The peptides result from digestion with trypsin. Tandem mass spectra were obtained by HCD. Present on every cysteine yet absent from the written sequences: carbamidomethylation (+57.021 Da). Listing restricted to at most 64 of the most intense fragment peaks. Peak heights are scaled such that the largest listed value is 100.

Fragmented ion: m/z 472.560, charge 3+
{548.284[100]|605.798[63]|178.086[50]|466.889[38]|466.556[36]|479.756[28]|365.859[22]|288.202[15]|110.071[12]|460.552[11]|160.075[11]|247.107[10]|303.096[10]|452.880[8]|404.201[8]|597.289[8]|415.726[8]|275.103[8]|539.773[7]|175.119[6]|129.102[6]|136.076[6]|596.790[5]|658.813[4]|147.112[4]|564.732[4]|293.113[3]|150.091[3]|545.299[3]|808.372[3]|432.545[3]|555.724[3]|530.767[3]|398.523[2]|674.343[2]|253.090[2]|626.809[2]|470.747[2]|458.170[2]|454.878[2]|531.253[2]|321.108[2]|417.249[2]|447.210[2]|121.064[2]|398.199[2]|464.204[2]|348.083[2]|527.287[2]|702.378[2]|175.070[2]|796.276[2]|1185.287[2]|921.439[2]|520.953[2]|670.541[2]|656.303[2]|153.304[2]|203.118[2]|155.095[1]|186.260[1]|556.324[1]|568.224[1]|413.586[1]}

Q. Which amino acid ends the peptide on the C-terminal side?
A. That is arginine (R).

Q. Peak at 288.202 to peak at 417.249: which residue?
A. The residue mass of glutamate (E) is 129.043, which matches the gap of 129.047.

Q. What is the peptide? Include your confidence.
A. [Acetyl]-YDHQREQELR (prob. 0.99)

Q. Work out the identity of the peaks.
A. 175.119 = y_1, 288.202 = y_2, 417.249 = y_3, 545.299 = y_4, 674.343 = y_5, 415.726 = y_6++, 479.756 = y_7++, 548.284 = y_8++, 365.859 = y_8+++, 605.798 = y_9++, 404.201 = y_9+++, 321.108 = b_2, 458.170 = b_3, 564.732 = b_8++, 527.287 = y_4-H2O, 470.747 = y_7-H2O++, 539.773 = y_8-NH3++, 596.790 = y_9-H2O++, 597.289 = y_9-NH3++, 303.096 = b_2-H2O, 178.086 = a_1, 293.113 = a_2, 466.556 = p-H2O+++, 253.090 = internal-DH, 110.071 = imm. H, 136.076 = imm. Y, 466.889 = p-H2O+++ isotope